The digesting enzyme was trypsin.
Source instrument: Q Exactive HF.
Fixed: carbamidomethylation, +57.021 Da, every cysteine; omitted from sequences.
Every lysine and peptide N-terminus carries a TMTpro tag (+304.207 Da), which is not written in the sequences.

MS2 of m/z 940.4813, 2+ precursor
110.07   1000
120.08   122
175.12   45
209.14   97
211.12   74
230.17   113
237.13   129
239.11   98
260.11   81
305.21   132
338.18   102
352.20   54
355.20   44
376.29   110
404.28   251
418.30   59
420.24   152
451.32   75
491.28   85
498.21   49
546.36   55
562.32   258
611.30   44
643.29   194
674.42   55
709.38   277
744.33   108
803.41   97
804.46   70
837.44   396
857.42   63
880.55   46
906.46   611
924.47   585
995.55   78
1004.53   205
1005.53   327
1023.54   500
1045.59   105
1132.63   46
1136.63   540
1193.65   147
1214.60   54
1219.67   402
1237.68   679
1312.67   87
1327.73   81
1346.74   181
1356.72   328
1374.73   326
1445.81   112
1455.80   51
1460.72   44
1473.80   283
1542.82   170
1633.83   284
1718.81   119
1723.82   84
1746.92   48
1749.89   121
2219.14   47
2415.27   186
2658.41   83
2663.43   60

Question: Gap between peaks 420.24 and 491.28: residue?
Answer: The residue mass of alanine (A) is 71.04, which matches the gap of 71.04.

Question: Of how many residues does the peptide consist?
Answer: Length: 14 residues.

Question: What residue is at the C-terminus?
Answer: It is aspartate (D).

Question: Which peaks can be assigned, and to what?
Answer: 110.07 Imm-H | 120.08 Imm-F | 209.14 internal-HV-CO | 211.12 internal-TH-CO | 237.13 internal-HV | 239.11 internal-TH | 260.11 internal-VC | 305.21 whole tag | 338.18 internal-THV | 352.20 internal-LTH | 420.24 b1 | 491.28 b2 | 498.21 internal-THVC | 562.32 b3 | 643.29 y5 | 709.38 b4 | 744.33 y6 | 837.44 b5 | 857.42 y7 | 906.46 b6-H2O | 924.47 b6 | 995.55 a7 | 1005.53 b7-H2O | 1023.54 b7 | 1136.63 b8 | 1219.67 b9-H2O | 1237.68 b9 | 1346.74 a10 | 1356.72 b10-H2O | 1374.73 b10 | 1445.81 a11 | 1455.80 b11-H2O | 1460.72 y13 | 1473.80 b11 | 1633.83 b12 | 1746.92 b13

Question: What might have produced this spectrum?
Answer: DAAFQSVLTHVCLD, probability 0.99

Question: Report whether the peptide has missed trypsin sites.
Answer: Zero.

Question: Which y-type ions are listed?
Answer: y5, y6, y7 and y13.

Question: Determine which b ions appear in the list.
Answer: b1, b2, b3, b4, b5, b6, b7, b8, b9, b10, b11, b12 and b13.

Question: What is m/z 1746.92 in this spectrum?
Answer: The signal at m/z 1746.92 is annotated b13: the first 13 residues (DAAFQSVLTHVCL), charge 1+.